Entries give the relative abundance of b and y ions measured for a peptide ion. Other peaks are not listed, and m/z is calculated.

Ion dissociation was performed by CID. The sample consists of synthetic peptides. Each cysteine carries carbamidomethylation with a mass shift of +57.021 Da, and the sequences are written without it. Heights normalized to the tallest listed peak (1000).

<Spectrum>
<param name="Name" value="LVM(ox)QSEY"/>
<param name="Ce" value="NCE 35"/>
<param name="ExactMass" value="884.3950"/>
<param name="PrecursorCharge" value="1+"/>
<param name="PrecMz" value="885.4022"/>
<mz>360.1952 488.2537 526.2144 575.2858 673.2498 704.3284</mz>
<y>110 220 110 430 510 1000</y>
<label>"b3" "b4" "y4" "b5" "y5" "b6"</label>
</Spectrum>

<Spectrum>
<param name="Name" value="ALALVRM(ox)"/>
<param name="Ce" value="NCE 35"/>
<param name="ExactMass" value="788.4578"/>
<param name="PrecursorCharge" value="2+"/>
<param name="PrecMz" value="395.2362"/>
<mz>166.0532 185.1284 256.1656 303.1756 322.1544 359.7177 369.2496 421.2228 468.3181 534.3068 605.3439 624.4191</mz>
<y>50 380 210 90 120 30 200 390 90 290 1000 110</y>
<label>"y1" "b2" "b3" "y5++" "y2" "y6++" "b4" "y3" "b5" "y4" "y5" "b6"</label>
</Spectrum>

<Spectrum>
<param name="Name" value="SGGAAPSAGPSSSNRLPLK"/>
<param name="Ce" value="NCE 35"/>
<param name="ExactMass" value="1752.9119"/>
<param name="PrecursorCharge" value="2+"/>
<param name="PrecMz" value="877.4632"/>
<mz>273.1194 344.1565 357.2496 470.3337 528.2413 549.8170 578.3276 599.2784 613.8462 626.4348 656.2998 657.3622 699.3420 705.8886 740.4777 741.4072 747.8684 776.9257 804.4105 805.4365 827.5098 833.9472 840.3846 914.5418 927.4166 1001.5738 1098.6266 1155.6481 1226.6852 1284.5928 1313.7172 1397.6768 1410.7699 1481.8070 1607.8136</mz>
<y>10 40 110 30 20 10 30 40 50 30 30 40 40 1000 30 250 50 70 100 110 60 50 20 50 10 20 210 400 110 60 70 350 470 30 30</y>
<label>"b4" "b5" "y3" "y4" "b7" "y10++" "y11++" "b8" "y12++" "y5" "b9" "y13++" "b16++" "y14++" "y6" "y15++" "b17++" "y16++" "b18++" "y17++" "y7" "y18++" "b11" "y8" "b12" "y9" "y10" "y11" "y12" "b15" "y13" "b16" "y14" "y15" "b18"</label>
</Spectrum>

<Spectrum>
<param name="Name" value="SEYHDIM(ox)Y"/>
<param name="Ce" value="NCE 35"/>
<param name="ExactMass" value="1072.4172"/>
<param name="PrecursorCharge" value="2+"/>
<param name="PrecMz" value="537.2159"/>
<mz>182.0812 217.0819 329.1166 373.1612 380.1452 429.1786 442.2006 446.6789 493.6998 517.2042 557.2276 632.2311 694.2865 745.3151 857.3498 892.3505</mz>
<y>330 50 270 20 50 50 50 620 10 40 10 80 20 410 140 1000</y>
<label>"y1" "b2" "y2" "b6++" "b3" "y6++" "y3" "b7++" "y7++" "b4" "y4" "b5" "y5" "b6" "y6" "b7"</label>
</Spectrum>

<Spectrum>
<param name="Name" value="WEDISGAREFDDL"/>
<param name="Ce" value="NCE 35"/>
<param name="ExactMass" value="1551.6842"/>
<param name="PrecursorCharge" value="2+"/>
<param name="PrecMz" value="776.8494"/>
<mz>247.1288 316.1292 362.1558 397.6876 431.1561 433.2061 458.2196 505.2329 509.2242 544.2402 561.7749 596.2751 619.2884 631.2722 638.2668 653.7886 683.8097 688.2937 711.3021 759.3308 794.3679 865.4050 915.4319 922.4265 1009.4585 1044.4745 1122.5426 1191.5430 1237.5696 1306.5698 1366.6121</mz>
<y>13 92 39 39 118 26 26 13 26 92 39 53 53 79 53 263 158 540 500 1000 171 66 92 224 355 53 105 92 184 53 53</y>
<label>"y2" "b2" "y3" "y6++" "b3" "y7++" "b8++" "y9++" "y4" "b4" "y10++" "b10++" "y11++" "b5" "y5" "b11++" "y12++" "b6" "b12++" "b7" "y6" "y7" "b8" "y8" "y9" "b9" "y10" "b10" "y11" "b11" "y12"</label>
</Spectrum>

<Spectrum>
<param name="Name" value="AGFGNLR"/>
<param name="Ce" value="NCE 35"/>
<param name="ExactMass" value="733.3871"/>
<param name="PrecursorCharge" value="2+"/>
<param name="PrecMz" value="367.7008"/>
<mz>129.0659 175.1190 276.1343 288.2030 303.6715 332.1823 333.1557 402.2459 459.2674 606.3358 663.3573</mz>
<y>60 50 100 40 1000 100 30 90 520 240 90</y>
<label>"b2" "y1" "b3" "y2" "y5++" "y6++" "b4" "y3" "y4" "y5" "y6"</label>
</Spectrum>

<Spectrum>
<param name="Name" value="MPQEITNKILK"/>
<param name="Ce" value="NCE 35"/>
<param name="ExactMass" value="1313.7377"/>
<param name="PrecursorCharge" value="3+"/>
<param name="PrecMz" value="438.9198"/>
<mz>357.1591 415.2789 486.2017 543.8295 584.8234 592.3559</mz>
<y>10 30 10 50 20 1000</y>
<label>"b3" "y7++" "b4" "y9++" "b10++" "y10++"</label>
</Spectrum>

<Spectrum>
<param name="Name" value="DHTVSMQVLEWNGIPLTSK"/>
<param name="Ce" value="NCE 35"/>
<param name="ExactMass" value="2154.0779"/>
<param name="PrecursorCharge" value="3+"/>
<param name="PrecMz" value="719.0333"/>
<mz>234.1448 335.1925 336.1445 400.1738 448.2766 449.7080 453.2092 506.2500 508.2822 540.2413 545.3293 570.7713 572.8035 629.3455 658.4134 663.8110 671.2817 678.8797 749.3432 799.3403 805.8852 808.4293 829.4778 851.9453 854.4116 898.4088 901.4795 910.9536 952.0033 961.4775 1004.9935 1011.4928 1015.5571 1140.5354 1144.5997 1257.6837</mz>
<y>20 50 10 20 30 50 10 60 60 40 1000 70 50 30 90 100 70 30 140 70 640 80 130 20 40 130 10 100 10 120 30 50 120 130 50 10</y>
<label>"y2" "y3" "b6++" "b7++" "y4" "b8++" "b4" "b9++" "y9++" "b5" "y5" "b10++" "y10++" "y11++" "y6" "b11++" "b6" "y12++" "b13++" "b7" "b14++" "y14++" "y8" "y15++" "b15++" "b8" "y16++" "b16++" "y17++" "b17++" "b18++" "b9" "y9" "b10" "y10" "y11"</label>
</Spectrum>

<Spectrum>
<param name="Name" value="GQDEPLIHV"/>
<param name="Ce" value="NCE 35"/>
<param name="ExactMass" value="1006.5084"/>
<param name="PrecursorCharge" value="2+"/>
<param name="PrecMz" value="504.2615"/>
<mz>186.0873 255.1452 301.1143 368.2292 411.7214 430.1569 445.7220 475.7507 481.3133 578.3661 640.2937 707.4086 753.3777 822.4356</mz>
<y>280 230 140 60 110 400 180 30 60 950 30 200 230 1000</y>
<label>"b2" "y2" "b3" "y3" "y7++" "b4" "b8++" "y8++" "y4" "y5" "b6" "y6" "b7" "y7"</label>
</Spectrum>

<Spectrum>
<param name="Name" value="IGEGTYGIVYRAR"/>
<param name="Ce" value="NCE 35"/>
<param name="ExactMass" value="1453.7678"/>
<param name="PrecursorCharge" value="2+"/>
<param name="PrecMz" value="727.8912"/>
<mz>246.1561 300.1554 402.2572 417.7509 499.2825 549.8063 565.3205 578.3171 605.3168 621.2878 642.8384 664.3889 671.3491 678.3093 777.4730 791.3934 834.4944 997.5578 1155.6270 1209.6262 1280.6633</mz>
<y>30 20 10 10 60 40 50 1000 20 20 80 110 120 50 20 20 70 50 20 50 120</y>
<label>"y2" "b3" "y3" "y7++" "y8++" "y9++" "y4" "y10++" "b11++" "b6" "y11++" "y5" "y12++" "b7" "y6" "b8" "y7" "y8" "y10" "b11" "b12"</label>
</Spectrum>

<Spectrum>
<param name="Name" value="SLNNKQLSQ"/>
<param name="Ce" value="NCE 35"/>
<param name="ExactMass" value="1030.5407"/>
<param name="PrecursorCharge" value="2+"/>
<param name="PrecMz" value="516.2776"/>
<mz>147.0764 201.1234 234.1084 315.1663 343.1850 347.1925 399.7271 416.2196 429.2092 443.2431 472.7616 475.2511 557.3042 603.3461 685.3628 717.3890 798.4468 831.4319 885.4789</mz>
<y>70 160 640 30 30 120 40 610 110 60 120 140 90 190 210 220 1000 550 720</y>
<label>"y1" "b2" "y2" "b3" "b6++" "y3" "b7++" "y7++" "b4" "b8++" "y8++" "y4" "b5" "y5" "b6" "y6" "b7" "y7" "b8"</label>
</Spectrum>